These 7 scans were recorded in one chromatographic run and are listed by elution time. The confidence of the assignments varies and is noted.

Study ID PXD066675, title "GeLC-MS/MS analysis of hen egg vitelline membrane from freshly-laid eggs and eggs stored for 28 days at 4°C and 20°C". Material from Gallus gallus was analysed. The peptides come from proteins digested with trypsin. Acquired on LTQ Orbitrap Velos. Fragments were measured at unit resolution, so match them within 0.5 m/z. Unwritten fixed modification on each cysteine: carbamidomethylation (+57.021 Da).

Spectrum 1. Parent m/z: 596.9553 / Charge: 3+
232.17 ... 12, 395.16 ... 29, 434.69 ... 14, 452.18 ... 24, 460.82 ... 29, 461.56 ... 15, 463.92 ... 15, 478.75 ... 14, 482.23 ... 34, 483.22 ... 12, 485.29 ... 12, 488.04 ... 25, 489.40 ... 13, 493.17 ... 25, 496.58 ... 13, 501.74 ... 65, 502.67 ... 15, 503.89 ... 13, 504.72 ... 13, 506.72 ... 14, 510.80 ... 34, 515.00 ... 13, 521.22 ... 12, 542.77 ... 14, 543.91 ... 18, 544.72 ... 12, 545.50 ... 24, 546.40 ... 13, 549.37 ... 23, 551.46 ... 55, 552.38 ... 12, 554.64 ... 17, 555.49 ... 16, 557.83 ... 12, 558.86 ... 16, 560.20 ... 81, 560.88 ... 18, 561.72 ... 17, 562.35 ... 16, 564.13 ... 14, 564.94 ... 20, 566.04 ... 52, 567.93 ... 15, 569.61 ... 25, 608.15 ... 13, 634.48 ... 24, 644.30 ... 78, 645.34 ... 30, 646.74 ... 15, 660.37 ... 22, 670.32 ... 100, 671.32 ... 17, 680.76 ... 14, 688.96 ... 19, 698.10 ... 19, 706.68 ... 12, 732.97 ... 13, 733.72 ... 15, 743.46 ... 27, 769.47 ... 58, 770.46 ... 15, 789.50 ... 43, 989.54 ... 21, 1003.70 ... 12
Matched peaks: y3 +GYR = 395.16 | y4 +S = 482.23 | y6 +ST = 670.32 | y7 +V = 769.47 | y8++ +V = 434.69 | y9++ +T = 485.29 | y13++ = 743.46 | b9++ = 510.80 | b10++ +V = 560.20 | b13++ +STS = 698.10 | b9-H2O++ = 501.74 | b10-H2O++ = 551.46 | y4 iso1 = 483.22 | y6 iso1 = 671.32 | y7 iso1 = 770.46
Proposed sequence: ESSRSCLTVVSTSGYR (prob. 90%)

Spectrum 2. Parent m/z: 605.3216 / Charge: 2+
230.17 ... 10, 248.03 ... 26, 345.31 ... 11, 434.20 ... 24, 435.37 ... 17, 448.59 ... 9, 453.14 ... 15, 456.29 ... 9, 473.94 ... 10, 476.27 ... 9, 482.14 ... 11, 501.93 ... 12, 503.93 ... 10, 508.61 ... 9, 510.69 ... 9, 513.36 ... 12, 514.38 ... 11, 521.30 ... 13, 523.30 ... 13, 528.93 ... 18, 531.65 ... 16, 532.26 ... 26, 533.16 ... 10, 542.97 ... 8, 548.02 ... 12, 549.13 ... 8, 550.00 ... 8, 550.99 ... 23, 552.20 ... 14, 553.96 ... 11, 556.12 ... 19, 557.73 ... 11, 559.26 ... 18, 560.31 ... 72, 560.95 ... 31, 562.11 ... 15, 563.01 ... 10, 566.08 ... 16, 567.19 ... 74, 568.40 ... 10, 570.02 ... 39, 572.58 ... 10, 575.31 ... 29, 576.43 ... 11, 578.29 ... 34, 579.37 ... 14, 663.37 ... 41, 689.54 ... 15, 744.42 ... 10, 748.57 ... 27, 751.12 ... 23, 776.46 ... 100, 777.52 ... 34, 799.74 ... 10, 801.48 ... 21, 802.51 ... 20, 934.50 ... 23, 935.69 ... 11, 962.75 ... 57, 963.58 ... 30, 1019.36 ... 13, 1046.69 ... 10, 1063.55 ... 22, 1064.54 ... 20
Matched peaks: y3 +WTK = 434.20 | b7 = 663.37 | b8 +L = 776.46 | b10 +WT = 1063.55 | y2-H2O = 230.17 | y7-H2O = 744.42 | b8 iso1 = 777.52
Proposed sequence: RFGSSAGLWTK (prob. 95%)

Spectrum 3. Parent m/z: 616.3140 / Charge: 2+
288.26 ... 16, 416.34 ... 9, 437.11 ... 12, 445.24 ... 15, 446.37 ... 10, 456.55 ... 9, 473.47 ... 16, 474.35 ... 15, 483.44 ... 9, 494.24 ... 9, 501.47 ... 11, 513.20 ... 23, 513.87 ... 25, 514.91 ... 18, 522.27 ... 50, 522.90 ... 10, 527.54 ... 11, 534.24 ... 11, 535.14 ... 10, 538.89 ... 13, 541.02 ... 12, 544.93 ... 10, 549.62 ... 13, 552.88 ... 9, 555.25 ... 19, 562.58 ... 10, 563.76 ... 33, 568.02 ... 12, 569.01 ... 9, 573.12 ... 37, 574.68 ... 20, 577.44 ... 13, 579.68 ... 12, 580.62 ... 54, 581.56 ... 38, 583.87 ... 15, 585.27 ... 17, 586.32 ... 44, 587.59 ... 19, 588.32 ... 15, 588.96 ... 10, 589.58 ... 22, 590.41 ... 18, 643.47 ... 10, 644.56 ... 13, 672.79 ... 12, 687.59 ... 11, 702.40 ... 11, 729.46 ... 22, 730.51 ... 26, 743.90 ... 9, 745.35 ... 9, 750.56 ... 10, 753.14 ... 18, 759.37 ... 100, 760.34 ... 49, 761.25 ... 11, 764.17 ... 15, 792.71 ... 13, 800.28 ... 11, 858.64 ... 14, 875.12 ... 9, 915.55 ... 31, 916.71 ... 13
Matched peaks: y2 +LR = 288.26 | y3 +W = 474.35 | y4 +N = 588.32 | y5 +N = 702.40 | y6 +G = 759.37 | y7 +V = 858.64 | y8 +G = 915.55 | y9++ +Q = 522.27 | y10++ +T = 573.12 | y6 iso1 = 760.34 | y8 iso1 = 916.71
Proposed sequence: STQGVGNNWLR (prob. 99%)

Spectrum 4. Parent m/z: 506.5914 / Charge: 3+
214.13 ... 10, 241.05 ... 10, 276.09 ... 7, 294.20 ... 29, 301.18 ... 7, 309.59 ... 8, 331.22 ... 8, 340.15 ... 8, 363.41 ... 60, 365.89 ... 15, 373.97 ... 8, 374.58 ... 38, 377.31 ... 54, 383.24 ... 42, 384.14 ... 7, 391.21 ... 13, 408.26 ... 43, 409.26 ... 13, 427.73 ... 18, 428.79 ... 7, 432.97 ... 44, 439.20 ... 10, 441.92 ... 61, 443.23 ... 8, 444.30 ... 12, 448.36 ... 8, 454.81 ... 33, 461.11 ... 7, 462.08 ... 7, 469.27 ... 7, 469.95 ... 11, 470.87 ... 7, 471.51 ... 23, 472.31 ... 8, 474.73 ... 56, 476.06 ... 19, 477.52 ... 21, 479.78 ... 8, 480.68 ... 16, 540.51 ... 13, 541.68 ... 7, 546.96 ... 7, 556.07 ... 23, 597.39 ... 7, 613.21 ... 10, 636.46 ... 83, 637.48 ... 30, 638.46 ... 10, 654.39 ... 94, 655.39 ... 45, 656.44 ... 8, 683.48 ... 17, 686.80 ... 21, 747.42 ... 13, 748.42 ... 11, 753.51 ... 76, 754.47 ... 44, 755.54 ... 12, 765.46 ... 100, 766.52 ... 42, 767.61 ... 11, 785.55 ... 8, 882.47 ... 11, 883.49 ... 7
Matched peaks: y2 +FK = 294.20 | y3 +N = 408.26 | y5 +EV = 636.46 | y6 +E = 765.46 | y6++ = 383.24 | y7++ +V = 432.97 | y10++ +TGG = 540.51 | b3 +KFY = 439.20 | b5 +TG = 597.39 | b6 +G = 654.39 | b7 +V = 753.51 | b7++ = 377.31 | b8 +E = 882.47 | b8++ = 441.92 | b10++ +EV = 556.07 | y6-H2O = 747.42 | b10-H2O++ = 546.96 | y3 iso1 = 409.26 | y5 iso1 = 637.48 | b6 iso1 = 655.39 | b7 iso1 = 754.47 | y6 iso1 = 766.52 | b8 iso1 = 883.49
Proposed sequence: KFYTGGVEEVNFK (prob. 99%)

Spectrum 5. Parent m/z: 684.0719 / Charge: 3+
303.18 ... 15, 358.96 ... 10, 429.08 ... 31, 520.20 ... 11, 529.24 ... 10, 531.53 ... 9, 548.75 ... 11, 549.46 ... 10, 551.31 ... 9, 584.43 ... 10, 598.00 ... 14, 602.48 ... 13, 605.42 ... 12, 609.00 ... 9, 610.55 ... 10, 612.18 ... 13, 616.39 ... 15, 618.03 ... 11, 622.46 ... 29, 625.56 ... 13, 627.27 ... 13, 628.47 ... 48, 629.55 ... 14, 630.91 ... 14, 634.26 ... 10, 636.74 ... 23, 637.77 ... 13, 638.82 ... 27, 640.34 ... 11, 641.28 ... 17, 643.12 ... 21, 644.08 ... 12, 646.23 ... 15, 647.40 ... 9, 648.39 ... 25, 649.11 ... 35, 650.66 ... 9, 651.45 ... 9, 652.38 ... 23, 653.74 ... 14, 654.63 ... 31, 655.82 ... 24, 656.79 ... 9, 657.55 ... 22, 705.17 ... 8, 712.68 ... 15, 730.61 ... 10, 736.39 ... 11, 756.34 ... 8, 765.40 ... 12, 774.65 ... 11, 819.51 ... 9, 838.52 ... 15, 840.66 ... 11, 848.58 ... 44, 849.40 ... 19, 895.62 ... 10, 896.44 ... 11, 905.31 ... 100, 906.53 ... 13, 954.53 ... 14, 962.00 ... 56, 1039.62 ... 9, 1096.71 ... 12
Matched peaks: y2 +KR = 303.18 | y5 +PLD = 628.47 | y9 = 1039.62 | y9++ = 520.20 | y10 +G = 1096.71 | y10++ = 548.75 | y11++ +L = 605.42 | y16++ = 848.58 | y17++ +I = 905.31 | y18++ +I = 962.00 | b9 = 954.53 | y5 iso1 = 629.55
Proposed sequence: KIIGSIQTLGPSNLPLDKR (prob. 99%)

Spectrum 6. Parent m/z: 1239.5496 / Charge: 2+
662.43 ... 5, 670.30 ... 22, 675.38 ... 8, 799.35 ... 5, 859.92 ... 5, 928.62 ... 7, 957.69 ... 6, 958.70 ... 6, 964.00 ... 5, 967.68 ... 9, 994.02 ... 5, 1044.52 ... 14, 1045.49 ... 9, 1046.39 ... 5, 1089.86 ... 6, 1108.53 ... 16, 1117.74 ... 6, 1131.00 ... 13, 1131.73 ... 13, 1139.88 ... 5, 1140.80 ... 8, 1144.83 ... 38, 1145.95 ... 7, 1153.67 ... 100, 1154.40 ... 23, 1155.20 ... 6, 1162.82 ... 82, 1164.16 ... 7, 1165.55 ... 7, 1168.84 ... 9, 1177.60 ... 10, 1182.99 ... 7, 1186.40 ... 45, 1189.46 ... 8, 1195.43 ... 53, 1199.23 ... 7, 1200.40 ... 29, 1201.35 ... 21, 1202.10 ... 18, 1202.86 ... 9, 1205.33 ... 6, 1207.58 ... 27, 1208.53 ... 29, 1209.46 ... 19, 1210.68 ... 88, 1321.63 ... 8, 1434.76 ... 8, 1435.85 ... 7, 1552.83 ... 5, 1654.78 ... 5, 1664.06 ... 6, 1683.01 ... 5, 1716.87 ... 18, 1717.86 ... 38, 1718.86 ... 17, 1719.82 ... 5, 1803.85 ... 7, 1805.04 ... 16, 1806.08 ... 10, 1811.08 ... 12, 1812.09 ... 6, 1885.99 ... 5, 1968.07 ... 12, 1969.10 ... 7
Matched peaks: y8 = 957.69 | y9 +S = 1044.52 | y10 +Y = 1207.58 | y15 = 1716.87 | y16 +S = 1803.85 | b6 = 675.38 | b13 = 1434.76 | y10-H2O = 1189.46 | b11-H2O = 1140.80 | b13 iso1 = 1435.85
Proposed sequence: IGNNIYSPGELIYSTM(ox)DSDGCR (prob. 90%)

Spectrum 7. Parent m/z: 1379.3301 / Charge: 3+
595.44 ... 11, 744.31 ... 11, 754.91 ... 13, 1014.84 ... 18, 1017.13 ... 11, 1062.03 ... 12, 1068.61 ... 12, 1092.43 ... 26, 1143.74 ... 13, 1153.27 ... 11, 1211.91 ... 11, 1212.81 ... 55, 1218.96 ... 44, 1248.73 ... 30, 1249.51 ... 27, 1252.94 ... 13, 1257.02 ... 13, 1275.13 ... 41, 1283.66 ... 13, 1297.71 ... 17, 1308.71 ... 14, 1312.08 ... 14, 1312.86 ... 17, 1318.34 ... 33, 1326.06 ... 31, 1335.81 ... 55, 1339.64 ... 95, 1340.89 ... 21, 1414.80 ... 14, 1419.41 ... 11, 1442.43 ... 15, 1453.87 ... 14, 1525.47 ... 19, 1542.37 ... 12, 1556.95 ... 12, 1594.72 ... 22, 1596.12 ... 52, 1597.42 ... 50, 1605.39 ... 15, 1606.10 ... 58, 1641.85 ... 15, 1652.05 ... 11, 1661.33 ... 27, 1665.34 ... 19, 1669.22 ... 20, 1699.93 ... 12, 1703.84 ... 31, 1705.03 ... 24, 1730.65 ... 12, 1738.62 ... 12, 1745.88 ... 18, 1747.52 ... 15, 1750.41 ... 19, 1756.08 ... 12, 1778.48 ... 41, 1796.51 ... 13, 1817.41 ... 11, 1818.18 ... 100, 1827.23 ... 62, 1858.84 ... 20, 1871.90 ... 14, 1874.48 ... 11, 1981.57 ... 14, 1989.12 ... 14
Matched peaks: no assignments
Proposed sequence: no peptide assigned